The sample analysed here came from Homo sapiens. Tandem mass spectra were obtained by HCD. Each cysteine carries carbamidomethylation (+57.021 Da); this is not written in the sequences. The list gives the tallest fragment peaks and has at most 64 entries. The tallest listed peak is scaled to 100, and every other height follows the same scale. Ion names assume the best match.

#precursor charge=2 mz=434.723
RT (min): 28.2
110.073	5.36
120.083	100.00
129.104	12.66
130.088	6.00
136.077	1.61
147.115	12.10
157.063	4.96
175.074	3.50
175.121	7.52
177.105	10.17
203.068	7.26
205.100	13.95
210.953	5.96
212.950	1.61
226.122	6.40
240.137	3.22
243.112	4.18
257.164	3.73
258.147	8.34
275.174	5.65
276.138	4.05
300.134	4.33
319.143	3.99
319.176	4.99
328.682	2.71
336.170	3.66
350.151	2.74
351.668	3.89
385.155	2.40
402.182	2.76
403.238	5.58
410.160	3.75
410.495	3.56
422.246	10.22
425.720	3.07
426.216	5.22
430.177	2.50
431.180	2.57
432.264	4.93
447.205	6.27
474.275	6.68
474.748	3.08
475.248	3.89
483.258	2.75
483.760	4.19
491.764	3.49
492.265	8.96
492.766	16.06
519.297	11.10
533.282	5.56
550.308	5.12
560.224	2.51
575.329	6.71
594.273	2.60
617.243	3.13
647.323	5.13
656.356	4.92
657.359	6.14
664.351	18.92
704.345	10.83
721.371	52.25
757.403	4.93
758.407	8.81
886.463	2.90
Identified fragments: imm. F (120.08) | y_1-H2O (129.10) | y_1-NH3 (130.09) | y_1 (147.12) | a_2 (177.11) | b_2 (205.10) | internal NQ (243.11) | y_2-H2O (257.16) | y_2-NH3 (258.15) | y_2 (275.17) | internal QF (276.14) | internal GNQ (300.13) | b_3 (319.14) | y_3 (422.25) | precursor-H2O++ (425.72) | precursor-NH3++ (426.22) | b_4-NH3 (430.18) | b_4 (447.21) | y_4-NH3 (533.28) | y_4 (550.31) | b_5 (594.27) | y_5-NH3 (647.32) | y_5 (664.35) | y_6-NH3 (704.35) | y_6 (721.37)
Best candidate: FGNQFQK
Match confidence: 0.99
Other possibilities: -
Mods: none | Elemental formula: C40H57N11O11 | Calculated monoisotopic mass: 867.4239 Da | Share of listed intensity explained: 62% | Bonds covered: 6 of 6 | Source protein: Interferon alpha-2 (IFNA2, P01563) | Residues: 66-72 | Organism: Homo sapiens | Order taken from the database: none